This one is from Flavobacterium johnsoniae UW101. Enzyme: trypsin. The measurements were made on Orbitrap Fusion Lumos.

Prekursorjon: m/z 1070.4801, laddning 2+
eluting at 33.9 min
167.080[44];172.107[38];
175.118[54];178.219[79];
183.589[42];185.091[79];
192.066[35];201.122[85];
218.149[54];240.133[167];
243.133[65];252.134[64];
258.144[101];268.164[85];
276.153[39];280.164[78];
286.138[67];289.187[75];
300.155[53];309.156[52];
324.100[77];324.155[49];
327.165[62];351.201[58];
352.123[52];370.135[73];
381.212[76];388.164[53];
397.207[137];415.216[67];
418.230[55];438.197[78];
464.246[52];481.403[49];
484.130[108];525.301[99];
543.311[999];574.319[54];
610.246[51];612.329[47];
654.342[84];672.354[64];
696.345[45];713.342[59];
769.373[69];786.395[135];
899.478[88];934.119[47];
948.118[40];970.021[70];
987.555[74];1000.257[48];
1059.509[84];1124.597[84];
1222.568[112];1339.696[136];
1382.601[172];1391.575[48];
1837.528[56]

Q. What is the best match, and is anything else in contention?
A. GSIEGNSIC(+57.02)YC(+57.02)INEPGLEK
Probability: 99%
Next best: -

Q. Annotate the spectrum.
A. 201.122 [int(SI)], 240.133 [b3-H2O], 243.133 [int(IE)], 258.144 [b3], 268.164 [int(PGL)], 276.153 [y2], 300.155 [int(IEG)], 324.100 [int(C(+57.02)Y)], 388.164 [int(C(+57.02)IN)], 397.207 [int(EPGL)], 484.130 [int(C(+57.02)YC(+57.02))], 525.301 [y5-H2O], 543.311 [y5], 654.342 [y6-H2O], 672.354 [y6], 769.373 [y7-NH3], 786.395 [y7], 899.478 [y8], 1059.509 [y9], 1222.568 [y10], 1382.601 [y11]